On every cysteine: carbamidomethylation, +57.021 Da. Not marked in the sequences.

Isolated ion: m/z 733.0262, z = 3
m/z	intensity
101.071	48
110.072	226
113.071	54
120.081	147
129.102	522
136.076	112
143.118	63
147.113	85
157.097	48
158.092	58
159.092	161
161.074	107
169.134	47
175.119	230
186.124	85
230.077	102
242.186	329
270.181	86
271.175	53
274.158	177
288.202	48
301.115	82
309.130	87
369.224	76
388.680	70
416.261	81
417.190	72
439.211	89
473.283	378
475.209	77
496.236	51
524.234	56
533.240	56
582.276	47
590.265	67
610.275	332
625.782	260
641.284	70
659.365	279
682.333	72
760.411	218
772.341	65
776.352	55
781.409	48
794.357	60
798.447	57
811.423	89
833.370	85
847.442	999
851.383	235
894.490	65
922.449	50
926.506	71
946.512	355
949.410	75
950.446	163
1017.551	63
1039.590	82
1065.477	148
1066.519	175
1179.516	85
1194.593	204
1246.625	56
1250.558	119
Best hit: [Acetyl]-M[Oxidation]IHGNPSGVDNAVSTWGGALR (probable, 90%)
Formula: C93H145N29O31S | Matched intensity: 39% | Cleavages seen: 10 of 20 | From protein: Mevalonate kinase (MVK, Q03426) | Protein positions: 195-215 | Species: Homo sapiens | Measured neutral mass: 2196.057 Da
Labelled peaks: 110.072 is imm H; 158.092 is y1-NH3; 159.092 is imm W; 175.119 is y1; 271.175 is y2-NH3; 288.202 is y2; 301.115 is int. DNA; 309.130 is int. HGN; 416.261 is y4; 473.283 is y5; 659.365 is y6; 760.411 is y7; 847.442 is y8; 946.512 is y9; 1017.551 is y10; 1246.625 is y12

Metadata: Sample organism: Homo sapiens. Sample details: material: liver tissue; method: LC-MS/MS, Q Exactive HF. The protease here was trypsin. Fragmentation | HCD.